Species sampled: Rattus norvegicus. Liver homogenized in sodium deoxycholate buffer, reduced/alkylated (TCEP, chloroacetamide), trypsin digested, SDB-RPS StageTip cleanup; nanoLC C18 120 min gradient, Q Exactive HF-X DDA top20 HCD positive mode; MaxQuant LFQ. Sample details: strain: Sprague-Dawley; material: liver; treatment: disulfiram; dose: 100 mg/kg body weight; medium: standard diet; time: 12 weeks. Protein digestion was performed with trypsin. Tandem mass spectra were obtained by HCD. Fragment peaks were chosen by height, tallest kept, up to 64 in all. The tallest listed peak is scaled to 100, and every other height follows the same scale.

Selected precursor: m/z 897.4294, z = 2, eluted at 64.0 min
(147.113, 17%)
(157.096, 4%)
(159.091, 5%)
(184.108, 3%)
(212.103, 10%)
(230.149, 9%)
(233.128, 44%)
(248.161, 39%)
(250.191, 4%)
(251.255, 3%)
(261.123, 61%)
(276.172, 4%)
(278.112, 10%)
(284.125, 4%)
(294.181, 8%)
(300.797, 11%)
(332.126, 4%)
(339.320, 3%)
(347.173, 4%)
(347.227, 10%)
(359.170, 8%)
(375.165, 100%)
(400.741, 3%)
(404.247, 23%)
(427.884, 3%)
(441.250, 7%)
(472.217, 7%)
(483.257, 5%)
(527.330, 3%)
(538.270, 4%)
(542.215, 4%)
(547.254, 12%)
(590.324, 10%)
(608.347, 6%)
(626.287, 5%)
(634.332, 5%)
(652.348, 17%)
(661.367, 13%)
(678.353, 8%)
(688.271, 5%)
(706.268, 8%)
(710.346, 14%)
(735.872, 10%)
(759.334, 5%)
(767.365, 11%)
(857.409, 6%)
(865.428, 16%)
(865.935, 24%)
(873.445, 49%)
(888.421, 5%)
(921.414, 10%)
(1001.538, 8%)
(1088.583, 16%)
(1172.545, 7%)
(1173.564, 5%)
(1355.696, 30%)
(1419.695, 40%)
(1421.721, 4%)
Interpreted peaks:
147.113  y1
248.161  y2
347.227  y3
404.247  y4
590.324  y5
661.367  y6
873.445  y8
1001.538  y9
1088.583  y10
1419.695  y13
710.346  y13(2+)
767.365  y14(2+)
261.123  b2
375.165  b3
472.217  b4
921.414  b8
230.149  y2-H2O
1355.696  y13-CH4SO
678.353  y13-CH4SO(2+)
542.215  b5-NH3
688.271  b6-H2O
857.409  b8-CH4SO
233.128  a2
347.173  a3
865.428  precursor-CH4SO(2+)
888.421  precursor-H2O(2+)
157.096  GV internal
184.108  NP-CO internal
212.103  NP internal
278.112  YN internal
284.125  PDA internal
332.126  PSM[Oxidation] internal
547.254  PSM[Oxidation]SK internal
626.287  PDAWGV internal
159.091  imm(W)
865.935  precursor-CH4SO(2+) M+1
Peptide call: PYNPSM[Oxidation]SKPDAWGVTK
Confidence: 0.98
Also possible: -
Mods: oxidation on M6; Molecular formula: C80H120N20O25S; Monoisotopic mass: 1792.8454 Da; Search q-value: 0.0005